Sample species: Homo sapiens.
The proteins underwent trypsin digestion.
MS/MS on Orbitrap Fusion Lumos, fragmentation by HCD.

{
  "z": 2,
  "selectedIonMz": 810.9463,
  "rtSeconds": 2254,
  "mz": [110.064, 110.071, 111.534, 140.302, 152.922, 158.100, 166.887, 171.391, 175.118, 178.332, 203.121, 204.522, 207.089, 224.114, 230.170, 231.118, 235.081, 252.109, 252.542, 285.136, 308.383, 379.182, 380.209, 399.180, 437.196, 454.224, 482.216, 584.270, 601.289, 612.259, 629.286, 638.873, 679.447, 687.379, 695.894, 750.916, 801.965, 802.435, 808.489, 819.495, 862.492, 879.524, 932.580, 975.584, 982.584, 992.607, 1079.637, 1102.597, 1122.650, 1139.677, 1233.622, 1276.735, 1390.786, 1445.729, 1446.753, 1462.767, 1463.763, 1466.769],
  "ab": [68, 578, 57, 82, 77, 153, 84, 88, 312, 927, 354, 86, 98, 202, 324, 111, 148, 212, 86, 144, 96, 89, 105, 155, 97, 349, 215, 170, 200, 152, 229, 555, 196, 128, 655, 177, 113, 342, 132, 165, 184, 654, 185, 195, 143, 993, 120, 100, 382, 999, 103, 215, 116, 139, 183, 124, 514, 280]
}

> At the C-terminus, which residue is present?
Arginine, i.e. R.

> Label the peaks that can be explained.
ion	m/z
y1+	175.118
y3+	679.447
y4+	808.489
y5+	879.524
y6+	992.607
y7+	1139.677
y8+	1276.735
y8++	638.873
y9+	1390.786
y9++	695.894
b2+	231.118
b4+	482.216
b5+	629.286
y5-NH3+	862.492
y6-NH3+	975.584
y7-NH3+	1122.650
y9-NH3++	687.379
b5-NH3+	612.259
a2+	203.121
a4+	454.224
a5+	601.289
precursor-NH3++	802.435
int NH-CO	224.114
int NH	252.109
int HF	285.136
int NHF	399.180
imm H	110.071
intact tag	230.170

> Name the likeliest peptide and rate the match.
* MVNHFIAEFK(+229.16)R	0.99

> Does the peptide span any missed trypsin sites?
The missed-cleavage count is 1, with no cut after K10.